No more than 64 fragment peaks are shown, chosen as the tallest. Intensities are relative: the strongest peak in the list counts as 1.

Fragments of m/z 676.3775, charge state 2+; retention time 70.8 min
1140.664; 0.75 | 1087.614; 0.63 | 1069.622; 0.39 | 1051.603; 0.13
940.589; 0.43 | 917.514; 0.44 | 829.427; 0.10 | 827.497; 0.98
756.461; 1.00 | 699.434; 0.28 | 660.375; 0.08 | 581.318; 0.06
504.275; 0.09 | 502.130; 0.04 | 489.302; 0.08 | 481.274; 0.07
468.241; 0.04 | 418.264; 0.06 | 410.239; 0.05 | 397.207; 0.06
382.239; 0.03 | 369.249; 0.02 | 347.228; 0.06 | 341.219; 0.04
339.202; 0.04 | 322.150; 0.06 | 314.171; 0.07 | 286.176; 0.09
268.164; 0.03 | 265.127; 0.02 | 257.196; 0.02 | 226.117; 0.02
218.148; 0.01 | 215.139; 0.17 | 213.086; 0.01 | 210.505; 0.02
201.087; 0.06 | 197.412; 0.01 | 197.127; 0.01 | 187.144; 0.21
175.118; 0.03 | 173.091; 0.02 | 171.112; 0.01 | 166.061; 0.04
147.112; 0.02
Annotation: 175.12 y1, 660.38 y6, 917.51 y9, 1087.61 y11, 166.06 b1, 265.13 b2, 322.15 b3, 1069.62 y11-H2O, 268.16 int GLP, 339.20 int PLGA
Suggested sequence: [Formyl]-HVGISGLPLGAFR, probability 85%
Modifications: formylation on the N-terminus
Elemental formula: C62H98N18O16
Intensity explained: 26%
Backbone bonds with an ion: 6 of 12
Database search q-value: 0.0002
Source protein: NADP-dependent oxidoreductase domain-containing protein (CHLRE_14g630400v5, A0A2K3CYM5)
Residues: 161-173
Species: Chlamydomonas reinhardtii
Neutral mass: 1350.740 Da
Order not shown by the fragments: S5-L7, P8-F12

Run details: Organism: Chlamydomonas reinhardtii. Digestion enzyme: trypsin. Data were collected on Q Exactive HF.